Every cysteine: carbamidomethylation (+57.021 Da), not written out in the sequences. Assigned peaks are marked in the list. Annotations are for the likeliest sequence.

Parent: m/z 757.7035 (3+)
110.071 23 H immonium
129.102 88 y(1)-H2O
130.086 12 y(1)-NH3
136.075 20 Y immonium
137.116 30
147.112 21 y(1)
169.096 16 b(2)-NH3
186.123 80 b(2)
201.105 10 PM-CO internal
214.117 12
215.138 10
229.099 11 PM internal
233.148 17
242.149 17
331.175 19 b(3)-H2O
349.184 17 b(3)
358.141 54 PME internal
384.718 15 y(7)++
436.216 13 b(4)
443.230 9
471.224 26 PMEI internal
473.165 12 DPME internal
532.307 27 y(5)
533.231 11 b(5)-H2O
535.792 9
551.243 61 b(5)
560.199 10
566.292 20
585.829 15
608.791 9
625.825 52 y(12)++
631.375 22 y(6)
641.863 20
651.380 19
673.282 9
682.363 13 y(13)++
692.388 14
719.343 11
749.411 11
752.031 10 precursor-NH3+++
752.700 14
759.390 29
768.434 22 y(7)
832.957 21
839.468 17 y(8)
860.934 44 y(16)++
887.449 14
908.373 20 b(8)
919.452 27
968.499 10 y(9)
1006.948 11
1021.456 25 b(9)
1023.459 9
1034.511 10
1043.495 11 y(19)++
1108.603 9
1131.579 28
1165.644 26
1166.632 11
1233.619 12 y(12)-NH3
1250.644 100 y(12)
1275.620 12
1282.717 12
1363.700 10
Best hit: GKYSDPMEIPANEAHVSANLK (0.99)
PTMs: none; Chemical formula: C98H155N27O33S; Calculated mass: 2270.1001 Da; Error: -5.0 ppm; Cleavages seen: 12 of 20; Protein's organism: Homo sapiens; Observed mass: 2270.089 Da; Residues whose order the peaks leave open: G1-K2, P6-E8, P10-N12, S17-L20

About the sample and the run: The sample is from Homo sapiens. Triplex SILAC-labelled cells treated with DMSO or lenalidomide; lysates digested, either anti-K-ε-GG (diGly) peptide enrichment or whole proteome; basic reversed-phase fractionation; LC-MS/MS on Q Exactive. Experimental condition: extract: whole proteome; method: triplex SILAC (light/medium/heavy), basic reversed-phase fractionation, Q Exactive; silac mix: light lenalidomide 1 uM, medium lenalidomide 10 uM, heavy DMSO; fraction: 22. Cleavage enzyme: trypsin. Fragmentation type: HCD.